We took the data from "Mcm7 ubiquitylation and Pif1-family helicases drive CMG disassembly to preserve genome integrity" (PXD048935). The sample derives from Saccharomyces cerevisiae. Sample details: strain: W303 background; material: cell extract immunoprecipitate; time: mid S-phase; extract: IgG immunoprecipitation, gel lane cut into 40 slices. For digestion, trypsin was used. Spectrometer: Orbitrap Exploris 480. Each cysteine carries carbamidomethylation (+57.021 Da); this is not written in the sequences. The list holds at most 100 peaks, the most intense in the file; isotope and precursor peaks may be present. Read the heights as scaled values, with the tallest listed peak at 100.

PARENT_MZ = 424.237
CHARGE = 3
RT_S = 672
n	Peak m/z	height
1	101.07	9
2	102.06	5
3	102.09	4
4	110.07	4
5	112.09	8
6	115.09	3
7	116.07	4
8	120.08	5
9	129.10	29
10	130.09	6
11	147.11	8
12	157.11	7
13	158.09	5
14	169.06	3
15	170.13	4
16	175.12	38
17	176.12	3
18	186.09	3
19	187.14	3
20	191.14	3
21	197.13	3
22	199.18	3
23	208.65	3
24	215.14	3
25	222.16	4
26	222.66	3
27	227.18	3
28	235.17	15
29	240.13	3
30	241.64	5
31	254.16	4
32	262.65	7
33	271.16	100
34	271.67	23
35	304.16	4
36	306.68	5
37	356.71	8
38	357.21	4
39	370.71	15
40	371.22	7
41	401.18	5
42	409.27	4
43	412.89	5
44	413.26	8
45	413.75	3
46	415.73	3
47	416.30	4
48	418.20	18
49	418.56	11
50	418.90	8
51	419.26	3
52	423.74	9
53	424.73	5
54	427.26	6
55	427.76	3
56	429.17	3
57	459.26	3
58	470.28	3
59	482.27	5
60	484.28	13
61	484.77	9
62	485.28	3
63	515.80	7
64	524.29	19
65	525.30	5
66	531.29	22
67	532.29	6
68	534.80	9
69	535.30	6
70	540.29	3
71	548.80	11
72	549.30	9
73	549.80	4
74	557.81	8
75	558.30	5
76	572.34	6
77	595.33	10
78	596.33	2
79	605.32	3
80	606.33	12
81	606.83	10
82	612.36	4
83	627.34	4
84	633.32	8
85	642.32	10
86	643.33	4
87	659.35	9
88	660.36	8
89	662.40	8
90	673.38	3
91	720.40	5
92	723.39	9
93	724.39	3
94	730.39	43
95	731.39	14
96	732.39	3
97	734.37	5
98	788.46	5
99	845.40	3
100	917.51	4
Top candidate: RRIDAQLNER (confidence 99%)
Modified residues: none | Elemental formula: C51H91N21O17 | Calculated mass: 1269.6902 Da | Matched intensity: 62% | Cleavages seen: 9 of 9 | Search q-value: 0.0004 | Protein's organism: Saccharomyces cerevisiae | Observed mass: 1269.689 Da | Stretches of unproven order: none
Assigned peaks:
mz,ion
101.07,immonium Q
102.06,immonium E
112.09,immonium R-NH3
157.11,b2++
158.09,y1-NH3+
175.12,y1+
176.12,y1+ isotope
262.65,b4-NH3++
271.16,b4++
271.67,b4++ isotope
304.16,y2+
306.68,b5++
370.71,b6++
371.22,b6++ isotope
401.18,y3-NH3+
409.27,b3-NH3+
418.20,y3+
418.56,prec-NH3+++
427.26,b7++
427.76,b7++ isotope
484.28,b8++
484.77,b8++ isotope
485.28,b8++ 2nd isotope
524.29,b4-NH3+
525.30,b4-NH3+ isotope
531.29,y4+
532.29,y4+ isotope
540.29,b9-NH3++
548.80,b9++
549.30,b9++ isotope
549.80,b9++ 2nd isotope
557.81,y9++
595.33,b5-NH3+
596.33,b5-NH3+ isotope
612.36,b5+
642.32,y5-NH3+
643.33,y5-NH3+ isotope
659.35,y5+
723.39,b6-NH3+
730.39,y6+
731.39,y6+ isotope
732.39,y6+ 2nd isotope
845.40,y7+